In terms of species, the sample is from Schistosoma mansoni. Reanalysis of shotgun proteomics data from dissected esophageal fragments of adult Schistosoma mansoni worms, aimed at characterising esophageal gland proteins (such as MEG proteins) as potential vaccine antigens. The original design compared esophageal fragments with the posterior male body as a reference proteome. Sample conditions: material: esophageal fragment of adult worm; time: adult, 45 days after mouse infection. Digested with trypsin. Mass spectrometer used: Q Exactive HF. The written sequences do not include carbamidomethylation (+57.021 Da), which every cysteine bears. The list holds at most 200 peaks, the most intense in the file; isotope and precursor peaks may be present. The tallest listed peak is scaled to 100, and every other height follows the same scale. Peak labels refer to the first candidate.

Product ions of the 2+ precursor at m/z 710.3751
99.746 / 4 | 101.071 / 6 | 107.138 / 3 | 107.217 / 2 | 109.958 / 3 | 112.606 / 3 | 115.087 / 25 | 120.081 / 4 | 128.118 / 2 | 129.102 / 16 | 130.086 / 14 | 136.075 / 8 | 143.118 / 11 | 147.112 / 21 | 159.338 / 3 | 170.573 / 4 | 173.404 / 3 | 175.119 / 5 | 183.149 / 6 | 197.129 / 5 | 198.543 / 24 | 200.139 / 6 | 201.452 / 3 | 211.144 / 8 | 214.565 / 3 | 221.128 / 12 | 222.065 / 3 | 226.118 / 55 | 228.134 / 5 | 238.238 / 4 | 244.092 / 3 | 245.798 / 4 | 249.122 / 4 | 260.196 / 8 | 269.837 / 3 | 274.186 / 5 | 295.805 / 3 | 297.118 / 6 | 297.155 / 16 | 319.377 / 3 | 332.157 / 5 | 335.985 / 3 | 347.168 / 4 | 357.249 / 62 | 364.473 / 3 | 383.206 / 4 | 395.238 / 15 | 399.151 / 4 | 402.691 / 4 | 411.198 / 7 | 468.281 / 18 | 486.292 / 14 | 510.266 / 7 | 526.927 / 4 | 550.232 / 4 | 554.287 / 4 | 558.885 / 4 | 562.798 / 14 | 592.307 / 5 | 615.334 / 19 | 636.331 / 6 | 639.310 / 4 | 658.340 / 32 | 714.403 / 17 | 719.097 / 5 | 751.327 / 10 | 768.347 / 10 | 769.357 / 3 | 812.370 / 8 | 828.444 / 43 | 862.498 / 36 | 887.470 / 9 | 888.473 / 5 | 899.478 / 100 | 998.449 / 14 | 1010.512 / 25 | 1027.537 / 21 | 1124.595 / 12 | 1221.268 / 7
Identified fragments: y1 = 147.11, y2 = 260.20, y3 = 357.25, y4 = 486.29, y5 = 615.33, y6 = 714.40, y7 = 828.44, y8 = 899.48, y9 = 1027.54, y10 = 1124.60, y10^2+ = 562.80, b6 = 592.31, y1-H2O = 129.10, y1-NH3 = 130.09, y4-H2O = 468.28, y9-NH3 = 1010.51, y10-NH3^2+ = 554.29, int LP-CO = 183.15, int LP = 211.14, int PQ = 226.12, int PQA = 297.16, int PQAN = 411.20, int PQANV = 510.27, int PQANVE = 639.31, imm Q = 101.07
Proposed sequence: (pyro)-QALPQANVEEPLK 99%
Modified residues: cyclisation to pyroglutamate on the N-terminus
Formula: C63H102N16O21
Calculated mass: 1418.7405 Da
Error: -3.4 ppm
Cleavages seen: 10 of 12
Organism: Schistosoma mansoni
Neutral mass: 1418.736 Da
Stretches of unproven order: Q1-L3